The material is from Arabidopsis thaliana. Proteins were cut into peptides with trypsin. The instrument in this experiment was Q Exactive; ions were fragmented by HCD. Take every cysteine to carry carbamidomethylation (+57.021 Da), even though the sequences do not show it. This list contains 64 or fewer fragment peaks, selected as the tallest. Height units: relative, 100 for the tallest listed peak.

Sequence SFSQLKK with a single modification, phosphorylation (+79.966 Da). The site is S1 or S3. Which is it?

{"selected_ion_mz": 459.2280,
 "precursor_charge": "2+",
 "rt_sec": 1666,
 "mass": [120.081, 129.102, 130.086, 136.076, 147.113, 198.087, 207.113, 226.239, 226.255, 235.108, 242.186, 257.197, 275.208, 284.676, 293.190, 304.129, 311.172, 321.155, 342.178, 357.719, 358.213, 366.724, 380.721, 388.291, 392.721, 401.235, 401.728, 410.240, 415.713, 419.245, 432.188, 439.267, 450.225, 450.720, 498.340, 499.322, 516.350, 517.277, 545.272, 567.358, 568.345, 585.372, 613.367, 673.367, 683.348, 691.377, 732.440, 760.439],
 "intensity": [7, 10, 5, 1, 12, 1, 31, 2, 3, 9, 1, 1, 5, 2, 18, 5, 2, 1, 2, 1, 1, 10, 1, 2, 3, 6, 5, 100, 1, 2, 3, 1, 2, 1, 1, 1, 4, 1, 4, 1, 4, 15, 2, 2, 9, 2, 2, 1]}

The modification lies on S3, hence SFS[+79.9663]QLKK. Checked against b2 at 235.108, y5^2 at 342.178 and y5 at 683.348: S3 fits, no fit for S1.

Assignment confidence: 99%
Ion assignments:
imm. F: 120.081
y1-18: 129.102
y1-17: 130.086
y1: 147.113
a2: 207.113
b2: 235.108
int. LK: 242.186
y2-18: 257.197
y2: 275.208
y5-98^2: 293.190
b3-98: 304.129
y5^2: 342.178
y6-98^2: 366.724
y3: 388.291
prec-98^2: 410.240
y6^2: 415.713
b4-98: 432.188
prec-18^2: 450.225
y4-18: 498.340
y4-17: 499.322
y4: 516.350
b5-98: 545.272
y5-98: 585.372
b6-98: 673.367
y5: 683.348
y6-98: 732.440